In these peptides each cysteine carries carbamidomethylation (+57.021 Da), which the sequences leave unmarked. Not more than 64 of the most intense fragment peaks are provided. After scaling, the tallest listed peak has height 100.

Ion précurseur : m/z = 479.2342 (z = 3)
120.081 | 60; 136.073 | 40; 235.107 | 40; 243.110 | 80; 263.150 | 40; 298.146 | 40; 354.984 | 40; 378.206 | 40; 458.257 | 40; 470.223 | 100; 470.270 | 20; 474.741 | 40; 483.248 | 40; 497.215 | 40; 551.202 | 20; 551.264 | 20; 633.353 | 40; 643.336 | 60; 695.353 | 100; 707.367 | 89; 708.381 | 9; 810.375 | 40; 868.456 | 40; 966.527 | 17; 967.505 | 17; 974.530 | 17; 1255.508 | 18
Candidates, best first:
* GGQMPPPQGQWPR (90%)
PTMs: none
Mass error: -1.3 ppm
Explained intensity: 26%
Bonds covered: 5 of 12
Stretches of unproven order: G1-Q3, M4-P5, P7-Q8, G9-Q10, W11-R13
Marked peaks: [(243.110, "b3"), (458.257, "y3"), (474.741, "y8-NH3^2"), (483.248, "y8^2"), (643.336, "y5"), (868.456, "y7")]

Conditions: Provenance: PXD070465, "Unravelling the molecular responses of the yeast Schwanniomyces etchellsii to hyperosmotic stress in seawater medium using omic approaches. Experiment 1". The sample: organism: Schwanniomyces etchellsii; strain: CECT 11406; material: yeast cells. The proteins underwent trypsin digestion. Acquired on TripleTOF 6600+.